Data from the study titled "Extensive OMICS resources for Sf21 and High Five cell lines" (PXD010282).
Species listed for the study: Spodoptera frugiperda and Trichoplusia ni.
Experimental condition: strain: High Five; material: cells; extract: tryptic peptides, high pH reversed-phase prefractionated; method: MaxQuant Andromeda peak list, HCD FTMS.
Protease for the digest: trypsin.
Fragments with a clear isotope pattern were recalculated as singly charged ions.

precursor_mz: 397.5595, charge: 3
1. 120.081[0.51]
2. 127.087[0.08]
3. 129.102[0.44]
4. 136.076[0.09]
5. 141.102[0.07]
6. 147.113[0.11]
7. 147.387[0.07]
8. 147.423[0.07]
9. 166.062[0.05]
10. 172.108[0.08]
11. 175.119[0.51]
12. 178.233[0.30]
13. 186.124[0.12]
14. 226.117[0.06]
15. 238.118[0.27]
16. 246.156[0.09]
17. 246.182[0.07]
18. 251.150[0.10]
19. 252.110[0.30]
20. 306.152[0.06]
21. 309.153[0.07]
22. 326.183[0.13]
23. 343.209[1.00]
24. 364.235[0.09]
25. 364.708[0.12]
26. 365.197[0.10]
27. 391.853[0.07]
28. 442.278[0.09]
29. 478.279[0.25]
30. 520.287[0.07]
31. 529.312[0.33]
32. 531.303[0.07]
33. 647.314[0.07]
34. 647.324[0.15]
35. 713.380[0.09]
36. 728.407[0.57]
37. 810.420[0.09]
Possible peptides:
* IIHNPSSVPAR - very high, 99%
Modified residues: none; Chemical formula: C52H87N17O15; Calculated monoisotopic mass: 1189.6568 Da; Backbone bonds with an ion: 7 of 10; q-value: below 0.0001; Protein match: Titin homolog (LOC113500926, A0A7E5WB68); Location: 1918-1928; Protein's organism: Trichoplusia ni; Measured neutral mass: 1189.657 Da; Residues whose order the peaks leave open: I1-H3, P5-S6
Peaks accounted for:
1. 120.081[0.51] ?
2. 127.087[0.08] ?
3. 129.102[0.44] ?
4. 136.076[0.09] ?
5. 141.102[0.07] ?
6. 147.113[0.11] ?
7. 147.387[0.07] ?
8. 147.423[0.07] ?
9. 166.062[0.05] ?
10. 172.108[0.08] y3++
11. 175.119[0.51] y1+
12. 178.233[0.30] ?
13. 186.124[0.12] ?
14. 226.117[0.06] ?
15. 238.118[0.27] ?
16. 246.156[0.09] y2+
17. 246.182[0.07] ?
18. 251.150[0.10] int IH
19. 252.110[0.30] int HN
20. 306.152[0.06] ?
21. 309.153[0.07] ?
22. 326.183[0.13] y3-NH3+
23. 343.209[1.00] y3+
24. 364.235[0.09] b3+
25. 364.708[0.12] ?
26. 365.197[0.10] ?
27. 391.853[0.07] ?
28. 442.278[0.09] y4+
29. 478.279[0.25] b4+
30. 520.287[0.07] ?
31. 529.312[0.33] y5+
32. 531.303[0.07] ?
33. 647.314[0.07] ?
34. 647.324[0.15] ?
35. 713.380[0.09] ?
36. 728.407[0.57] ?
37. 810.420[0.09] y8-NH3+